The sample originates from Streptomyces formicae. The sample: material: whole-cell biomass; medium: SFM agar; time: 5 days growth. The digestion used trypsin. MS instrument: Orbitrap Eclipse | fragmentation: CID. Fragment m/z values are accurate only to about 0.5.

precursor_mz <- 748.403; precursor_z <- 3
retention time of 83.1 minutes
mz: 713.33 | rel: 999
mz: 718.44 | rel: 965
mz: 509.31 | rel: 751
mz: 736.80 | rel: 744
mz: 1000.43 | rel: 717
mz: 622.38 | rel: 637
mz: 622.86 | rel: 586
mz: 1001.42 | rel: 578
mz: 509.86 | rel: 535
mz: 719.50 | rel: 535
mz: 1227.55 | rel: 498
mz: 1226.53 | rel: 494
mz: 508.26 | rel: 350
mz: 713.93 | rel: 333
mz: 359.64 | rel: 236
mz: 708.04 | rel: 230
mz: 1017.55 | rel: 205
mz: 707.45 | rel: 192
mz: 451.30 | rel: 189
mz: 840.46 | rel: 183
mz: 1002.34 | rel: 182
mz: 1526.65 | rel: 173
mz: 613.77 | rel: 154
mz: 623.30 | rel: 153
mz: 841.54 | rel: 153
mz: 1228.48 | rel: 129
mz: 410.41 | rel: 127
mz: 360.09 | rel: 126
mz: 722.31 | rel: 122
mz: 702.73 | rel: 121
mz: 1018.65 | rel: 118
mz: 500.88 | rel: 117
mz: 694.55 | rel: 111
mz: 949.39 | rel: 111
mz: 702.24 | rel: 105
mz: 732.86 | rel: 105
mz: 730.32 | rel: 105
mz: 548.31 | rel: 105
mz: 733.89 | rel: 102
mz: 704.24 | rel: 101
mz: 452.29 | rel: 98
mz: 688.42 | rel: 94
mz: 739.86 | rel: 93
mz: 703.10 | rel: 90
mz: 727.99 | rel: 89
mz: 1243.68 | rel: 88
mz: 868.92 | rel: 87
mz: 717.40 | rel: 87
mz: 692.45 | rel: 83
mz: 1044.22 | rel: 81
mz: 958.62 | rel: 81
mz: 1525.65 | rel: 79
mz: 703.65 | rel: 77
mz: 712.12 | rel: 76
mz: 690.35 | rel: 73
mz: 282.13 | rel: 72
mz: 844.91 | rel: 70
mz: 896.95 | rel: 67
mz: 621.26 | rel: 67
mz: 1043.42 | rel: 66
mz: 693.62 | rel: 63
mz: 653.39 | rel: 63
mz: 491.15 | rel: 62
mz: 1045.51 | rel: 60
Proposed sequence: (+304.21)-FTTWC(+57.02)PEPTTPLGK(+304.21) - 0.99
Mods: a TMTpro tag on the N-terminus, carbamidomethylation on C5 and a TMTpro tag on K14 | Matched intensity: 53% | Bonds covered: 8 of 13 | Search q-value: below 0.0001 | Protein: Radical SAM protein (KY5_7297, A0A291QLJ1) | Position in protein: 370-383 | Taxon: Streptomyces formicae | Neutral mass: 2242.187 Da
Fragment ions:
mz: 713.33 | rel: 999 | ann: b9(2+)
mz: 718.44 | rel: 965 | ann: y4
mz: 509.31 | rel: 751 | ann: y7(2+)
mz: 736.80 | rel: 744 | ann: n/a
mz: 1000.43 | rel: 717 | ann: b5
mz: 622.38 | rel: 637 | ann: y9(2+)
mz: 622.86 | rel: 586 | ann: n/a
mz: 1001.42 | rel: 578 | ann: b5+i
mz: 509.86 | rel: 535 | ann: n/a
mz: 719.50 | rel: 535 | ann: y4+i
mz: 1227.55 | rel: 498 | ann: n/a
mz: 1226.53 | rel: 494 | ann: b7
mz: 508.26 | rel: 350 | ann: y2
mz: 713.93 | rel: 333 | ann: n/a
mz: 359.64 | rel: 236 | ann: y4(2+)
mz: 708.04 | rel: 230 | ann: n/a
mz: 1017.55 | rel: 205 | ann: y7
mz: 707.45 | rel: 192 | ann: n/a
mz: 451.30 | rel: 189 | ann: y1
mz: 840.46 | rel: 183 | ann: b4
mz: 1002.34 | rel: 182 | ann: n/a
mz: 1526.65 | rel: 173 | ann: n/a
mz: 613.77 | rel: 154 | ann: n/a
mz: 623.30 | rel: 153 | ann: n/a
mz: 841.54 | rel: 153 | ann: n/a
mz: 1228.48 | rel: 129 | ann: n/a
mz: 410.41 | rel: 127 | ann: y5(2+)
mz: 360.09 | rel: 126 | ann: n/a
mz: 722.31 | rel: 122 | ann: n/a
mz: 702.73 | rel: 121 | ann: y10(2+)
mz: 1018.65 | rel: 118 | ann: y7+i
mz: 500.88 | rel: 117 | ann: n/a
mz: 694.55 | rel: 111 | ann: n/a
mz: 949.39 | rel: 111 | ann: n/a
mz: 702.24 | rel: 105 | ann: n/a
mz: 732.86 | rel: 105 | ann: n/a
mz: 730.32 | rel: 105 | ann: n/a
mz: 548.31 | rel: 105 | ann: n/a
mz: 733.89 | rel: 102 | ann: n/a
mz: 704.24 | rel: 101 | ann: n/a
mz: 452.29 | rel: 98 | ann: n/a
mz: 688.42 | rel: 94 | ann: n/a
mz: 739.86 | rel: 93 | ann: n/a
mz: 703.10 | rel: 90 | ann: n/a
mz: 727.99 | rel: 89 | ann: n/a
mz: 1243.68 | rel: 88 | ann: y9
mz: 868.92 | rel: 87 | ann: b12(2+)
mz: 717.40 | rel: 87 | ann: n/a
mz: 692.45 | rel: 83 | ann: n/a
mz: 1044.22 | rel: 81 | ann: n/a
mz: 958.62 | rel: 81 | ann: n/a
mz: 1525.65 | rel: 79 | ann: b10
mz: 703.65 | rel: 77 | ann: n/a
mz: 712.12 | rel: 76 | ann: n/a
mz: 690.35 | rel: 73 | ann: n/a
mz: 282.13 | rel: 72 | ann: n/a
mz: 844.91 | rel: 70 | ann: n/a
mz: 896.95 | rel: 67 | ann: n/a
mz: 621.26 | rel: 67 | ann: y3
mz: 1043.42 | rel: 66 | ann: n/a
mz: 693.62 | rel: 63 | ann: n/a
mz: 653.39 | rel: 63 | ann: b8-H2O(2+)
mz: 491.15 | rel: 62 | ann: n/a
mz: 1045.51 | rel: 60 | ann: n/a